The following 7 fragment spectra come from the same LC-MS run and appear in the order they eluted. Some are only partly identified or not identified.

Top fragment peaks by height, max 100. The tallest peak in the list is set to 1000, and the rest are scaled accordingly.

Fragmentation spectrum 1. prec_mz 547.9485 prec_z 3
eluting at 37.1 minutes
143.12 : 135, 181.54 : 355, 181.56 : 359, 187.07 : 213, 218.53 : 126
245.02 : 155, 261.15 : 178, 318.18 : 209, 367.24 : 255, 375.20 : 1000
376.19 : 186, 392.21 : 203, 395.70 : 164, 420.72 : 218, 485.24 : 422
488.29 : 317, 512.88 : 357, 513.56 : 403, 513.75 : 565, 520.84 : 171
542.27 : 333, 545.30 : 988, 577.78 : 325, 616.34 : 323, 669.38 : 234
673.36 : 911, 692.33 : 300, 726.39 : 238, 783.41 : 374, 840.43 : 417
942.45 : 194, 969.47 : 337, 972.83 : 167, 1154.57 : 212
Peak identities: no ion series assigned
Call: no reliable match

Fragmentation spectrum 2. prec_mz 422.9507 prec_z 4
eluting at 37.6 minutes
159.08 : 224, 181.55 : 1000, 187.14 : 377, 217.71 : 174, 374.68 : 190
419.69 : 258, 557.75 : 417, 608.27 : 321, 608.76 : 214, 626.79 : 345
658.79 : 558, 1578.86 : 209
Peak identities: y6++ = 419.69, y8++ = 557.75, y9++ = 608.27, y10++ = 658.79, b2+ = 159.08, y10-CH4SO++ = 626.79
Call: TGTITTFEHAH[Carbamidomethyl]NM[Oxidation]R
Estimated confidence: 0.20
Competing matches: TGTITTFEH[Carbamidomethyl]AHNM[Oxidation]R - 0.15; none of these - 0.65
The peaks do not settle the modification site.

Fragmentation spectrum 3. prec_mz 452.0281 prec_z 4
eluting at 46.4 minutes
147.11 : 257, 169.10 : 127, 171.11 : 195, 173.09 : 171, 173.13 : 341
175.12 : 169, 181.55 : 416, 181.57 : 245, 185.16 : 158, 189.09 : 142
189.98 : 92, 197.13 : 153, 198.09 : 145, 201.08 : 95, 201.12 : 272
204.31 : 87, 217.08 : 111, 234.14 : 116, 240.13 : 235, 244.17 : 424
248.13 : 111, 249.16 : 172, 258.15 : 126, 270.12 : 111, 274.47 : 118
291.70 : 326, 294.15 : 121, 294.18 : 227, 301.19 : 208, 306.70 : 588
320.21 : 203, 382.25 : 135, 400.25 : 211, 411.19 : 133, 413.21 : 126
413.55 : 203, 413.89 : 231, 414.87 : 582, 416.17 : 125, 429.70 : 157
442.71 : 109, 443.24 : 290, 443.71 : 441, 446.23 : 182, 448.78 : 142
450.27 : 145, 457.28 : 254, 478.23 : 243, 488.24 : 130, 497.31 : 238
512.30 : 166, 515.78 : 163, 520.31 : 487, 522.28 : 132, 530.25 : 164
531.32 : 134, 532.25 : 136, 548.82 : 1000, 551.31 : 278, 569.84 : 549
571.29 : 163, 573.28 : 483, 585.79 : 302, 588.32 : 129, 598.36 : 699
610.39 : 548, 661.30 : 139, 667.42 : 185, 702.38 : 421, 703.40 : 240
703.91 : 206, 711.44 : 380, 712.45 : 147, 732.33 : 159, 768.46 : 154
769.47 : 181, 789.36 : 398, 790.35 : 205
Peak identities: y1+ = 147.11, y2+ = 244.17, y6+ = 711.44, y7++ = 448.78, y9++ = 548.82, y10++ = 598.36, b2+ = 173.09, b3+ = 301.19, b4+ = 400.25, b5+ = 497.31, b5++ = 249.16, b6+ = 610.39, b4-H2O+ = 382.25
Call: ATKVPLVAEK[Carbamidomethyl]PLKEPK
Estimated confidence: 0.45
Competing matches: ATKVPLVAEKPLK[Carbamidomethyl]EPK - 0.15; ATKVPLVAEKPLKE[Carbamidomethyl]PK - 0.10; none of these - 0.30
The peaks do not settle the modification site.

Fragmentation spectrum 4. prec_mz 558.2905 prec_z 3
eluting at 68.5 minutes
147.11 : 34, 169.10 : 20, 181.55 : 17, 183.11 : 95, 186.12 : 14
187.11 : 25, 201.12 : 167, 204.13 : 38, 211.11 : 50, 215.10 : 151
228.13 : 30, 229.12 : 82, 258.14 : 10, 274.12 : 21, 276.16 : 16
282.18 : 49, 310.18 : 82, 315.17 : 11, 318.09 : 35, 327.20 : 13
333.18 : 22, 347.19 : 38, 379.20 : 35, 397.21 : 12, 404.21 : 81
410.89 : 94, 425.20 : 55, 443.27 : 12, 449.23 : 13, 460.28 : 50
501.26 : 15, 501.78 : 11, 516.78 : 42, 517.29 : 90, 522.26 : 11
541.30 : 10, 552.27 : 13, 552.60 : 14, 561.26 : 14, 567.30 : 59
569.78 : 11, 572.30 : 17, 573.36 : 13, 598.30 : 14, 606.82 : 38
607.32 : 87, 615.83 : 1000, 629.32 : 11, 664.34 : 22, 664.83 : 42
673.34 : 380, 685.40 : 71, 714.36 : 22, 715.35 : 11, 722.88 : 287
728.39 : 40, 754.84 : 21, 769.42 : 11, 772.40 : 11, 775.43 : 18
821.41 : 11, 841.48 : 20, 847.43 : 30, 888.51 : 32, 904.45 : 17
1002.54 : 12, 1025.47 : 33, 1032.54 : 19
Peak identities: y1+ = 204.13, y2+ = 333.18, y3+ = 404.21, y4+ = 517.29, y7+ = 904.45, y8+ = 1032.54, y8++ = 516.78, y9++ = 567.30, y10++ = 615.83, y11++ = 673.34, y11+++ = 449.23, y12++ = 722.88, y13++ = 772.40, b2+ = 229.12, y1-H2O+ = 186.12, y1-NH3+ = 187.11, y2-H2O+ = 315.17, y10-H2O++ = 606.82, y10-NH3++ = 607.32, y11-H2O++ = 664.34, y11-NH3++ = 664.83, y12-NH3++ = 714.36, b2-H2O+ = 211.11, b3-H2O+ = 310.18, b4-H2O+ = 425.20, b5-H2O+ = 522.26, b9-H2O+ = 1025.47, b10-H2O++ = 569.78, a2+ = 201.12, int VD = 215.10, int NL = 228.13, int PTK = 327.20
Call: EVVDPTKC[Carbamidomethyl]NLLAEK[Carbamidomethyl]
Estimated confidence: 0.65
Competing matches: EVVDPTK[Carbamidomethyl]C[Carbamidomethyl]NLLAEK - 0.10; none of these - 0.25
The peaks do not settle the modification site.

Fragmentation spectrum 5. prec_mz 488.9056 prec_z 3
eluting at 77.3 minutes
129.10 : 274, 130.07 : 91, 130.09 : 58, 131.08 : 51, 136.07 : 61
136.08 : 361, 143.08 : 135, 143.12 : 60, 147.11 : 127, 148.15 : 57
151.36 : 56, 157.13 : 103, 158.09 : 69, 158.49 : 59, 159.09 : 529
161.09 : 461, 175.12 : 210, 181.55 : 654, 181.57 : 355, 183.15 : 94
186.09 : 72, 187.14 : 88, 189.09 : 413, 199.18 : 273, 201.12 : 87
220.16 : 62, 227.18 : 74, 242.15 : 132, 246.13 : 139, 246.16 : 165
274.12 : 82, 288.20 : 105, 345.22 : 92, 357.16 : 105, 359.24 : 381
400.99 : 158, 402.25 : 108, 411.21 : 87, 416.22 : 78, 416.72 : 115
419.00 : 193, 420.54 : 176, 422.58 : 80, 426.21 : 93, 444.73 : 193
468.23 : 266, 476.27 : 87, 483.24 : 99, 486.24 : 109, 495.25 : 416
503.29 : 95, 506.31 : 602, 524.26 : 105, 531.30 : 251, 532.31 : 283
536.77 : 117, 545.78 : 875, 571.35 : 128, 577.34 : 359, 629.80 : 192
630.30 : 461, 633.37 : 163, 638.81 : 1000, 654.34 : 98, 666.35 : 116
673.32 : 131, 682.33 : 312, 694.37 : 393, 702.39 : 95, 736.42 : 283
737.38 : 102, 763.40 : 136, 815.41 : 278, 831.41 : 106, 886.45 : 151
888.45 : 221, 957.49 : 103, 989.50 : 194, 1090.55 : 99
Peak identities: y1+ = 175.12, y2+ = 288.20, y3+ = 345.22, y4+ = 531.30, y5+ = 694.37, y6++ = 416.22, y7+ = 888.45, y7++ = 444.73, y8+ = 989.50, y8++ = 495.25, y9+ = 1090.55, y9++ = 545.78, y10++ = 638.81, y10+++ = 426.21, y11++ = 682.33, b2+ = 189.09, y1-NH3+ = 158.09, y8-H2O++ = 486.24, y9-H2O++ = 536.77, y10-H2O++ = 629.80, y10-NH3++ = 630.30, y11-H2O++ = 673.32, b3-H2O+ = 357.16, a2+ = 161.09, int SW = 274.12, imm. Y = 136.08, imm. W = 159.09
Call: TSWTTGHYWGLR
Estimated confidence: 0.99
Monoisotopic mass: 1463.6946 Da
Backbone bonds with an ion: 11 of 11

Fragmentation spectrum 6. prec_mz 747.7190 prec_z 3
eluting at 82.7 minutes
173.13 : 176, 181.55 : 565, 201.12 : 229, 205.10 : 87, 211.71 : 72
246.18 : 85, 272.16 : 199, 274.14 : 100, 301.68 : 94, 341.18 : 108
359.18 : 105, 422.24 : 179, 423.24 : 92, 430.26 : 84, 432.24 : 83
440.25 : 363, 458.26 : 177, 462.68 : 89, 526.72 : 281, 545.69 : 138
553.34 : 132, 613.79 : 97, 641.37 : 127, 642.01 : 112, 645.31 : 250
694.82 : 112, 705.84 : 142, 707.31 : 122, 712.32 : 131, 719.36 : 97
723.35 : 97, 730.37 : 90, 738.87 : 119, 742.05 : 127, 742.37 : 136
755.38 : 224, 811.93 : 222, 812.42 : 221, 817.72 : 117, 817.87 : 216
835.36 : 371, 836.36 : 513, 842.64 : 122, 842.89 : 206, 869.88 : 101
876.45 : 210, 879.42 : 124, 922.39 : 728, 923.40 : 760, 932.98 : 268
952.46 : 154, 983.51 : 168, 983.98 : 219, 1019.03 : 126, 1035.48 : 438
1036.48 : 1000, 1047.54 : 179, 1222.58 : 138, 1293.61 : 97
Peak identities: y2+ = 246.18, y12++ = 705.84, y13++ = 755.38, y14++ = 811.93, y15++ = 876.45, y16++ = 932.98, y17++ = 983.51, y18++ = 1019.03, y19++ = 1047.54, b2+ = 205.10, p-NH3+++ = 742.05
Call: FGATLEIVTD[Carbamidomethyl]KSQEGSQFVK
Estimated confidence: 0.15
Competing matches: FGATLEIVTDK[Carbamidomethyl]SQEGSQFVK - 0.15; FGATLEIVTDKSQE[Carbamidomethyl]GSQFVK - 0.05; none of these - 0.65
The peaks do not settle the modification site.

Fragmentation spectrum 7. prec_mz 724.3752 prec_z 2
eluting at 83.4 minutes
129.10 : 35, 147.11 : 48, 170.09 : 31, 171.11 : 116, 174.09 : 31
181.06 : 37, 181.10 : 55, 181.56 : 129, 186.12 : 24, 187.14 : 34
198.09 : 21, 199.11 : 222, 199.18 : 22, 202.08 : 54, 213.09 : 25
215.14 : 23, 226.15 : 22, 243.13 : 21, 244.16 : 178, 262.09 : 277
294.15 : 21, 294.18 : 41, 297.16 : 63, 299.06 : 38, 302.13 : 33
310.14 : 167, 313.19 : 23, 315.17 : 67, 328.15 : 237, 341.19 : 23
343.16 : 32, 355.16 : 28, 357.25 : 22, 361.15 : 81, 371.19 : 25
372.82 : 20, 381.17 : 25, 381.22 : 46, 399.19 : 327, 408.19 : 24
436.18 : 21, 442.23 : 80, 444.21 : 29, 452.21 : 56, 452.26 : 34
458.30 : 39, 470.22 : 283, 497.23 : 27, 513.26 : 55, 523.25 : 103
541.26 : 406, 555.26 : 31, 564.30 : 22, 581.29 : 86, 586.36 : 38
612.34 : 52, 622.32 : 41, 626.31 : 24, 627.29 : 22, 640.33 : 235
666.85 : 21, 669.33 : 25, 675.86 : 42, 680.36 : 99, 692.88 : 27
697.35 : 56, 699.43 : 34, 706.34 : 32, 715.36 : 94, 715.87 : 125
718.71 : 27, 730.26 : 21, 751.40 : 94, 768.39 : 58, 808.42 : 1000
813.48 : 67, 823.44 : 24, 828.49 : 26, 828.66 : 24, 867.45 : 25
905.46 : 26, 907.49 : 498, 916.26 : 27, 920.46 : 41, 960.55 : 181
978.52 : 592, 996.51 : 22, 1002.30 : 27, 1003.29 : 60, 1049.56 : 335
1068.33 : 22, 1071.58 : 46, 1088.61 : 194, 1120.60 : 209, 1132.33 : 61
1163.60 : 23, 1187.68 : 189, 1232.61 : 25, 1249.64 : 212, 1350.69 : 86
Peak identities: y1+ = 147.11, y2+ = 294.18, y3+ = 381.22, y5+ = 581.29, y6+ = 680.36, y7+ = 751.40, y8+ = 808.42, y9+ = 907.49, y10+ = 978.52, y11+ = 1049.56, y12+ = 1120.60, y13+ = 1249.64, y14+ = 1350.69, b2+ = 199.11, b3+ = 328.15, b4+ = 399.19, b5+ = 470.22, b6+ = 541.26, b7+ = 640.33, b8+ = 697.35, b9+ = 768.39, b10+ = 867.45, b11+ = 996.51, y1-H2O+ = 129.10, y13-NH3+ = 1232.61, y14-H2O++ = 666.85, b2-H2O+ = 181.10, b3-H2O+ = 310.14, b5-H2O+ = 452.21, b6-H2O+ = 523.25, b7-H2O+ = 622.32, a2+ = 171.11, a4+ = 371.19, a5+ = 442.23, a6+ = 513.26, a7+ = 612.34, p-H2O++ = 715.36, p-NH3++ = 715.87, int TEA = 302.13, int AAAV = 313.19, int EAAA = 343.16
Call: PTEAAAVGAVEASFK
Estimated confidence: 0.99
Monoisotopic mass: 1446.7355 Da
Backbone bonds with an ion: 14 of 14
From protein: Pyruvate kinase PKM (Pkm, P52480)

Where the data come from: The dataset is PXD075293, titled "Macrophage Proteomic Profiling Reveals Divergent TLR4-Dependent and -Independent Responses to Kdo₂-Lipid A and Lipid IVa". organism=Mus musculus. Experimental condition: strain: immortalized bone-marrow-derived macrophages (iBMDM); material: cells; genotype: wild type; treatment: Pam3CSK4 priming then transfected Kdo2-lipid A (double stimulation); time: 6 h priming then 24 h transfection. The digesting enzyme was trypsin. Acquisition: HCD on LTQ Orbitrap Elite.